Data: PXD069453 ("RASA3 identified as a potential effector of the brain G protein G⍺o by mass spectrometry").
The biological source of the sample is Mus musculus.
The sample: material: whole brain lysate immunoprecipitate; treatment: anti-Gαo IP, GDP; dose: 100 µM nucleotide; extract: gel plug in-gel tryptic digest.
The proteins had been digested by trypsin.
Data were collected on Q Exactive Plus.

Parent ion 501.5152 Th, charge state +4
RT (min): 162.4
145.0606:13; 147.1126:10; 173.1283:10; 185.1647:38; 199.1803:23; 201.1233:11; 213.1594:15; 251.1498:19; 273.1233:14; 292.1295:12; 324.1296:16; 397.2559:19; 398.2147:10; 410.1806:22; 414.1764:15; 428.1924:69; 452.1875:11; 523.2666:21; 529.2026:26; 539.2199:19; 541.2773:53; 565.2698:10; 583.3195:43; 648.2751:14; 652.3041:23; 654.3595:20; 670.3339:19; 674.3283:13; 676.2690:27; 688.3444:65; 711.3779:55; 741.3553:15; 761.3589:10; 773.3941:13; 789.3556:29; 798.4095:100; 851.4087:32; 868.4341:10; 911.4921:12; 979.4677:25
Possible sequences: {"(ac)-TFHIFYQLLSGAGEHLK": 0.85, "another sequence or form": 0.15}
Modified residues: acetylation on the N-terminus
Elemental formula: C95H139N23O25
Monoisotopic mass: 2002.0312 Da
Backbone bonds with an ion: 12 of 16
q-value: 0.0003
Species: Mus musculus
Observed mass: 2002.032 Da
Order not fixed by the main ion series: T1-H3, G13-E14, H15-L16
Ions assigned: 145.0606 SG internal, 147.1126 y1, 173.1283 LS-CO internal, 201.1233 LS internal, 251.1498 HI internal, 273.1233 b2-H2O, 292.1295 YQ internal, 324.1296 GEH internal, 397.2559 y3, 410.1806 b3-H2O, 428.1924 b3, 523.2666 b4-H2O, 541.2773 b4, 583.3195 y5, 654.3595 y6, 670.3339 b5-H2O, 688.3444 b5, 711.3779 y7, 798.4095 y8, 851.4087 b6, 911.4921 y9, 979.4677 b7